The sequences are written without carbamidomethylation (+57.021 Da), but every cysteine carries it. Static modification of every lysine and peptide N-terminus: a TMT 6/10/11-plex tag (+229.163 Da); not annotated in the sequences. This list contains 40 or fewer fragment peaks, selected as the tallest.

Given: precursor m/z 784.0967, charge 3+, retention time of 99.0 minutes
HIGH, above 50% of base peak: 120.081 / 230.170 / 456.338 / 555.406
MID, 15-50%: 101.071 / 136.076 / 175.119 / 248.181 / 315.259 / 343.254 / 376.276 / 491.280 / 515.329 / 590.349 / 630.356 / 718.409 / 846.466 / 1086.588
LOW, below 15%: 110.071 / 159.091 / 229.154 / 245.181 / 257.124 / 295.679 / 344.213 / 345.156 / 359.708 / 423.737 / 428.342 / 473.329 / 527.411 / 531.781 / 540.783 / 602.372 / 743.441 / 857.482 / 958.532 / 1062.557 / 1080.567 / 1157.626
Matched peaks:
  175.119 y1
  515.329 y5
  630.356 y6
  743.441 y7
  857.482 y8
  958.532 y9
  1086.588 y11
  1157.626 y12
  344.213 b1
  491.280 b2
  590.349 b3
  718.409 b4
  846.466 b5
  1080.567 b7
  1062.557 b7-18
  101.071 imm(Q)
  120.081 imm(F)
  230.170 whole tag
Candidate: NFVQQFSLAGATNLN(deam)GGLLR (very strong, 99%)
Chemical formula: C102[13C]4H169N28[15N]O31; Monoisotopic mass: 2349.2644 Da; Error: +1.7 ppm; Cleavages seen: 14 of 19; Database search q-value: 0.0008; Protein: Inter-alpha-trypsin inhibitor heavy chain H1 (ITIH1, Q0VCM5); Precursor neutral mass: 2349.268 Da

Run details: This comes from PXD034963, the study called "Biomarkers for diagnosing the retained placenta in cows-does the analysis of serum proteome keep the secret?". Organism: Bos taurus. Serum proteins (35 µg) reduced with DTT, alkylated with iodoacetamide, acetone-precipitated, trypsin-digested, TMT sixplex labelled with pooled internal standard; nanoLC on C18 50 cm column, 120 min gradient, Q Exactive DDA. Sample conditions: material: serum; time: 12-24 h after calving; mixed groups: retained placenta and physiologic puerperium samples plus pooled internal standard. Proteins were proteolysed with trypsin. Instrument used: Q Exactive.